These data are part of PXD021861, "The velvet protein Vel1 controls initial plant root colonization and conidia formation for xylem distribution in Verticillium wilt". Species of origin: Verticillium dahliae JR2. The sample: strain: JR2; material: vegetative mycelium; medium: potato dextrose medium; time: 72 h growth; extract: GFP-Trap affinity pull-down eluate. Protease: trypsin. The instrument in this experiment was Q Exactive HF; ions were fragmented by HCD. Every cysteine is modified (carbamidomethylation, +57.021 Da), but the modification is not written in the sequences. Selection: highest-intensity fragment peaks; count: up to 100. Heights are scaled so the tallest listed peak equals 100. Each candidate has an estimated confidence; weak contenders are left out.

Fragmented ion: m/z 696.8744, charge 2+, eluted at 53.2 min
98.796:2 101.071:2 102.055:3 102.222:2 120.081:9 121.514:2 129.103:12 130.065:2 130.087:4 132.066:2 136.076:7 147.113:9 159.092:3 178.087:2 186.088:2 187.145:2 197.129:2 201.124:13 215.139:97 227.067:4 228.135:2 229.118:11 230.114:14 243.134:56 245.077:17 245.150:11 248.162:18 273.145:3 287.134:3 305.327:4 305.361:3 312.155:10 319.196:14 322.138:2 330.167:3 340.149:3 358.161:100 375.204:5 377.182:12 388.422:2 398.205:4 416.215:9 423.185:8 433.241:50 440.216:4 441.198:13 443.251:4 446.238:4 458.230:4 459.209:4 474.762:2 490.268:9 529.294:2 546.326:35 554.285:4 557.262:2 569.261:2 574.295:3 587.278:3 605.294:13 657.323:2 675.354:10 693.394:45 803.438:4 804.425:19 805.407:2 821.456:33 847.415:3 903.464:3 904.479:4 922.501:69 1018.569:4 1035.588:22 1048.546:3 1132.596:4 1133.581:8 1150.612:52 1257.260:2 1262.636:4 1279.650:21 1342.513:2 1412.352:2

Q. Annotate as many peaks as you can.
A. {"358.161": "b3+", "215.139": "a2+", "922.501": "y8+", "243.134": "b2+", "1150.612": "y10+", "433.241": "y4+", "693.394": "y6+", "546.326": "y5+", "821.456": "y7+", "1035.588": "y9+", "1279.650": "y11+", "804.425": "y7-NH3+", "248.162": "y2+", "245.077": "int(ED)", "319.196": "y3+", "230.114": "int(TQ)", "201.124": "int(DL-CO)", "129.103": "y1-H2O+", "377.182": "int(TQF)", "229.118": "int(DL)", "490.268": "int(LTQF)", "147.113": "y1+", "416.215": "y4-NH3+", "120.081": "imm F", "1133.581": "y10-NH3+", "375.204": "int(FIN)", "446.238": "int(FINA)", "227.067": "int(ED-H2O)", "554.285": "b5-H2O+", "1262.636": "y11-NH3+", "803.438": "y7-H2O+", "1132.596": "y10-H2O+", "459.209": "int(EDLT)", "1018.569": "y9-NH3+", "130.087": "y1-NH3+", "102.055": "imm E", "287.134": "int(NAT)", "330.167": "a3+", "847.415": "b7+", "340.149": "b3-H2O+", "529.294": "y5-NH3+", "228.135": "int(IN)", "101.071": "imm Q", "186.088": "int(NA)"}

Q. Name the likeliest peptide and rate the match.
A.
- IEDLTQFINATK (very high)

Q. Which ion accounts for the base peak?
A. For m/z 358.161, the assignment is b3+: the first 3 residues (IED), charge 1+.

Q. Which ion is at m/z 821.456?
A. The peak at m/z 821.456 is y7+: the last 7 residues (QFINATK), charge 1+.

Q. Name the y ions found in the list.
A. y1, y2, y3, y4, y5, y6, y7, y8, y9, y10 and y11.

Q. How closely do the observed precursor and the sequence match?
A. Using the theoretical m/z of 696.8721, one obtains an error of +3.3 ppm.